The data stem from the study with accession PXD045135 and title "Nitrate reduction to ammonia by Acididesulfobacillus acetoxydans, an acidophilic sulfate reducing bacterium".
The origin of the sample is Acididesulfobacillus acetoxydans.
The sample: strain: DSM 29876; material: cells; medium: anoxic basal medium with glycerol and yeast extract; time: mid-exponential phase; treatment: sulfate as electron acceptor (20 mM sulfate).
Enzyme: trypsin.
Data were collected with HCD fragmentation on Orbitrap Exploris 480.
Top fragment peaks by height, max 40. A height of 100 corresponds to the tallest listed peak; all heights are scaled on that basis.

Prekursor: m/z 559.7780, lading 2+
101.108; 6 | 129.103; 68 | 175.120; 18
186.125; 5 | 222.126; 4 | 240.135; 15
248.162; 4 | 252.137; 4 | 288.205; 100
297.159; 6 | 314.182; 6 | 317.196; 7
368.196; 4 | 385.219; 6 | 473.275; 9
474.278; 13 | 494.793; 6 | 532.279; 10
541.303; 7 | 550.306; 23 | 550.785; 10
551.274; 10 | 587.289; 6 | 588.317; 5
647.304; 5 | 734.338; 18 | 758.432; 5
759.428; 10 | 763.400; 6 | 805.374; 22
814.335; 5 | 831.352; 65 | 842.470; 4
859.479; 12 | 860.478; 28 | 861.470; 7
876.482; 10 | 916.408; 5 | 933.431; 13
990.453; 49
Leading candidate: KGQASDEDIR (prob. 99%)
PTMs: none
Elemental formula: C44H75N15O19
Calculated mass: 1117.5364 Da
Share of listed intensity explained: 57%
Bonds covered: 8 of 9
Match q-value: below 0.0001
Organism: Acididesulfobacillus acetoxydans
Order taken from the database: E7-D8
Matched peaks:
m/z 175.120: y1
m/z 288.205: y2
m/z 532.279: y4
m/z 647.304: y5
m/z 734.338: y6
m/z 805.374: y7
m/z 933.431: y8
m/z 990.453: y9
m/z 186.125: b2
m/z 314.182: b3
m/z 385.219: b4
m/z 587.289: b6
m/z 831.352: b8
m/z 916.408: y8-17
m/z 297.159: b3-17
m/z 368.196: b4-17
m/z 814.335: b8-17
m/z 101.108: a1